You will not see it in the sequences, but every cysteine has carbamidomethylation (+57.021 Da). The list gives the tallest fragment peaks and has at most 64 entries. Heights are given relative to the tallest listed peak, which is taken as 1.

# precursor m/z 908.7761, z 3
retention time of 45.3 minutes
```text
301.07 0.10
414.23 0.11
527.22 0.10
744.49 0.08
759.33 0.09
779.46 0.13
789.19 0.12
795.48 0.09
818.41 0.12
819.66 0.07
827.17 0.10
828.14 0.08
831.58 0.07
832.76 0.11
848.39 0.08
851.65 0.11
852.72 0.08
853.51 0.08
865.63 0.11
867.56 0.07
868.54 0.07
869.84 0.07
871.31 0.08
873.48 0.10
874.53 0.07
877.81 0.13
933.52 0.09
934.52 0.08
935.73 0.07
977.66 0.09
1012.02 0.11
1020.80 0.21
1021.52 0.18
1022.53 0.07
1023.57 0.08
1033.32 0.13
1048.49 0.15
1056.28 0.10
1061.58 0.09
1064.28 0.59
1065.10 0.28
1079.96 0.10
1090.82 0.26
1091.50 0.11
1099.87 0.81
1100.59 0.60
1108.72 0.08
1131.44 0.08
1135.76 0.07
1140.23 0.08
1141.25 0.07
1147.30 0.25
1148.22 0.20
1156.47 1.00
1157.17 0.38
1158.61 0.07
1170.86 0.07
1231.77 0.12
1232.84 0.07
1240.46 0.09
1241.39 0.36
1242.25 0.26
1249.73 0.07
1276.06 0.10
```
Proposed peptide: NEGLIASSFTETHYLQDGTDVSLAR
Conf.: 99%
Molecular formula: C117H182N32O43
Calculated monoisotopic mass: 2723.3039 Da
Precursor error: +1.0 ppm
Explained intensity: 46%
Bonds covered: 13 of 24
Species: Homo sapiens
Order taken from the database: N1-E2, S8-L15, G18-T19, D20-V21, S22-L23
Peak identities:
| m/z | ion |
|---|---|
| 301.07 | b3 |
| 414.23 | b4 |
| 527.22 | b5 |
| 818.41 | y8 |
| 832.76 | b15(2+) |
| 933.52 | y9 |
| 1020.80 | y18(2+) |
| 1033.32 | b19(2+) |
| 1061.58 | y10 |
| 1064.28 | y19(2+) |
| 1090.82 | b20(2+) or y20-18(2+) |
| 1099.87 | y20(2+) |
| 1140.23 | b21(2+) |
| 1147.30 | y21-18(2+) |
| 1156.47 | y21(2+) |
| 1240.46 | b23(2+) |
| 1241.39 | y23(2+) |
| 1276.06 | b24(2+) |

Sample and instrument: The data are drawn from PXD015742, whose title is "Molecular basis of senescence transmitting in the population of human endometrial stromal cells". The biological source of the sample is Homo sapiens. Enzyme used for proteolysis: trypsin. For these measurements the instrument was LTQ Orbitrap Velos. Fragment m/z values are accurate only to about 0.5.